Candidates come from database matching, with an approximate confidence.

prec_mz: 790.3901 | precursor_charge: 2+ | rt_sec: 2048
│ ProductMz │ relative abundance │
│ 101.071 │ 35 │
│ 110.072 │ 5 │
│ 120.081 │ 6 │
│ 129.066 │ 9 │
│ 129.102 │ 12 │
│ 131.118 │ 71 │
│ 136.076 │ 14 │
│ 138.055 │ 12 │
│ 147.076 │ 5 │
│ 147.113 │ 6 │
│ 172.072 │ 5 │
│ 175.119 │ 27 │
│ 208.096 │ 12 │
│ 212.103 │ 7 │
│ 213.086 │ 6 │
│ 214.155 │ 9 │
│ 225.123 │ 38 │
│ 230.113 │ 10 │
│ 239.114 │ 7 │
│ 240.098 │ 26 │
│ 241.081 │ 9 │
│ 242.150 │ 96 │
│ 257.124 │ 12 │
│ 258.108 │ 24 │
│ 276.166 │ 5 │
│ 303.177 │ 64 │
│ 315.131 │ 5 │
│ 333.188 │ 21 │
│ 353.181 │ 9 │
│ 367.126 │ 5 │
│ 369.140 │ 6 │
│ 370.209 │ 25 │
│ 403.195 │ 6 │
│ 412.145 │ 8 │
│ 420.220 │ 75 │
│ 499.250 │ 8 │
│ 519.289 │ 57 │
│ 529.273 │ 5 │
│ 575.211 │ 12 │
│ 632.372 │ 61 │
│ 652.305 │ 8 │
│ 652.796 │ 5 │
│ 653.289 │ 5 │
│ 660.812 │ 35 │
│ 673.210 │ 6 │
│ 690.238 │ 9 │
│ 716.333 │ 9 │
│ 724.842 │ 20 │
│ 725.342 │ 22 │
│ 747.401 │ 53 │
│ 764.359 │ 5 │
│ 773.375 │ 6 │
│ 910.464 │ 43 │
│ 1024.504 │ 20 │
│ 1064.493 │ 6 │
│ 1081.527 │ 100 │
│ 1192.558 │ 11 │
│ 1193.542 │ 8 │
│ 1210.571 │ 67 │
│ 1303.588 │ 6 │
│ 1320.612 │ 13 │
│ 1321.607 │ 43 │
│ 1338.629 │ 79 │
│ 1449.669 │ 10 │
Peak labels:
y1 +R: 175.119
y2 +T: 276.166
y3 +G: 333.188
y4 +S: 420.220
y5 +V: 519.289
y6 +I: 632.372
y7 +D: 747.401
y8 +Y: 910.464
y9 +N: 1024.504
y10 +G: 1081.527
y11 +E: 1210.571
y12 +Q: 1338.629
b2 +LQ: 242.150
b3 +Q: 370.209
b4 +E: 499.250
y4-NH3: 403.195
y10-NH3: 1064.493
y11-H2O: 1192.558
y11-NH3: 1193.542
y12-H2O: 1320.612
y12-NH3: 1321.607
y12-H2O(2+): 660.812
y13-NH3: 1449.669
y13-H2O(2+): 724.842
b2-NH3: 225.123
b3-NH3: 353.181
b6-H2O: 652.305
b6-NH3: 653.289
a2: 214.155
internal-GN: 172.072
internal-QE-CO: 230.113
internal-QE-H2O: 240.098
internal-QQ: 257.124
internal-QE: 258.108
internal-QEG: 315.131
immonium Q: 101.071
immonium Y: 136.076
y13-H2O(2+) M+1: 725.342
Putative IDs: {"LQQEGNYDIVSGTR": "99%"}
Precursor mass error: +1.2 ppm
Explained intensity: 78%
Cleavages seen: 12 of 13
Observed mass: 1578.766 Da

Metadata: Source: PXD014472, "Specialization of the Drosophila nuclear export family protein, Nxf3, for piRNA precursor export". The biological material was derived from Drosophila melanogaster. The sample: strain: w1118; material: ovary; genotype: wild type (control); time: 3-5 days old; treatment: Nxf3 immunoprecipitation; extract: anti-Nxf3 immunoprecipitate, on-bead trypsin digest. The peptides result from digestion with trypsin. Setup: Q Exactive HF, HCD.